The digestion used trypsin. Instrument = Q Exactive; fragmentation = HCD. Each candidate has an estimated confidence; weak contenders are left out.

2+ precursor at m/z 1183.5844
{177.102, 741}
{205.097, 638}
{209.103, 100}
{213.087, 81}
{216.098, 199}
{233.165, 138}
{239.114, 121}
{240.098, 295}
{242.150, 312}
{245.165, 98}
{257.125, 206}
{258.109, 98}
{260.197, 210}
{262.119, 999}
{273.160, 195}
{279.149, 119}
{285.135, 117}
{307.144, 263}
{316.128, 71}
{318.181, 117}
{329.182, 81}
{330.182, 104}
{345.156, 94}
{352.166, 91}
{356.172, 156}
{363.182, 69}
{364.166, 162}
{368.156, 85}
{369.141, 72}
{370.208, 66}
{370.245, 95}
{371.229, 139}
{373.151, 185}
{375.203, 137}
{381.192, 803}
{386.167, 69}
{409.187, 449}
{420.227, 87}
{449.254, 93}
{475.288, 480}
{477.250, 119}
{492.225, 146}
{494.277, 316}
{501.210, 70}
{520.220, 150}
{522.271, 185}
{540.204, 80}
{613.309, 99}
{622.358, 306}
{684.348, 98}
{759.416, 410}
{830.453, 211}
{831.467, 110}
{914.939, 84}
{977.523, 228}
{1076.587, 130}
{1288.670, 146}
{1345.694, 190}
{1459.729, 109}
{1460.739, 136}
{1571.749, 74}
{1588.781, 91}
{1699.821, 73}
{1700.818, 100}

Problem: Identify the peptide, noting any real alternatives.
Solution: GFGFIQQENGPDVFAHFSQIK [0.99]

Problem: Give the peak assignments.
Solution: 260.197 = y2; 475.288 = y4; 622.358 = y5; 759.416 = y6; 830.453 = y7; 977.523 = y8; 1076.587 = y9; 1288.670 = y11; 1345.694 = y12; 1459.729 = y13; 1588.781 = y14; 205.097 = b2; 262.119 = b3; 409.187 = b4; 522.271 = b5; 370.245 = y3-H2O; 371.229 = y3-NH3; 1571.749 = y14-NH3; 1699.821 = y15-NH3; 177.102 = a2; 381.192 = a4; 494.277 = a5; 209.103 = internal AH; 213.087 = internal PD; 216.098 = internal SQ; 240.098 = internal QE-H2O; 242.150 = internal IQ; 257.125 = internal QQ; 258.109 = internal QE; 285.135 = internal HF; 318.181 = internal GFI; 329.182 = internal SQI; 352.166 = internal FGF; 356.172 = internal FAH; 368.156 = internal QQE-H2O; 370.208 = internal IQQ; 386.167 = internal QQE; 1460.739 = y13 isotope; 1700.818 = y15-NH3 isotope

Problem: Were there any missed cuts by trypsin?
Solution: Missed sites: 0.

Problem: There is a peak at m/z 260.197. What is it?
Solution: m/z 260.197 represents y2, namely the last 2 residues (IK), charge 1+.

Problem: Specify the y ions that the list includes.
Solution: y2, y4, y5, y6, y7, y8, y9, y11, y12, y13 and y14.

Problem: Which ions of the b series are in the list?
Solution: b2, b3, b4 and b5.